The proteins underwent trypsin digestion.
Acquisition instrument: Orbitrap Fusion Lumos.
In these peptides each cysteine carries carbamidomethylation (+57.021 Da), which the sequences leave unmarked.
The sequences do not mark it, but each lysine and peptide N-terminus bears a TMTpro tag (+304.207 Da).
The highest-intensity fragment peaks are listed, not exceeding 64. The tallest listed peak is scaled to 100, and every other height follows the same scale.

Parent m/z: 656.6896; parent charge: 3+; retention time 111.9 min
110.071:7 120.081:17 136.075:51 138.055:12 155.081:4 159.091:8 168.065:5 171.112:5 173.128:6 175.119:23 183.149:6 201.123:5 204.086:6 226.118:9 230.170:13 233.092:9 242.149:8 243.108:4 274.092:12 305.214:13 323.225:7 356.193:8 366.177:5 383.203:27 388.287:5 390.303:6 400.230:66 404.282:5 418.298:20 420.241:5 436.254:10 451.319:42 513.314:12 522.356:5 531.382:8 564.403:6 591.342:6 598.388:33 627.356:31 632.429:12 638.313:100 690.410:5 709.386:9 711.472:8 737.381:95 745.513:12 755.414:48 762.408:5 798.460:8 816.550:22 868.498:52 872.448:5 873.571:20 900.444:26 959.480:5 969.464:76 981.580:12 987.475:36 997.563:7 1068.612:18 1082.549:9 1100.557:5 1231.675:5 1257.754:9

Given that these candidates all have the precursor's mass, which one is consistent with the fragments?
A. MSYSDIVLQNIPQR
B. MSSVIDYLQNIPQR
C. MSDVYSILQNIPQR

The peptide is MSDVYSILQNIPQR (C). Compare the matched b and y ions: 8 for A, 9 for B and 15 for C.

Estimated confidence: 99%
Assigned peaks: 175.12 [y1 +R] | 400.23 [y3 +PQ] | 513.31 [y4 +I] | 627.36 [y5 +N] | 755.41 [y6 +Q] | 868.50 [y7 +L] | 981.58 [y8 +I] | 1068.61 [y9 +S] | 1231.68 [y10 +Y] | 436.25 [b1 +M] | 638.31 [b3 +SD] | 737.38 [b4 +V] | 900.44 [b5 +Y] | 987.48 [b6 +S] | 1100.56 [b7 +I] | 383.20 [y3-NH3] | 969.46 [b6-H2O] | 1082.55 [b7-H2O] | 709.39 [a4] | 872.45 [a5] | 959.48 [a6] | 173.13 [internal-SI-CO] | 201.12 [internal-SI] | 226.12 [internal-PQ] | 242.15 [internal-LQ] | 243.11 [internal-QN] | 356.19 [internal-LQN] | 136.08 [imm(Y)] | 305.21 [tag ion]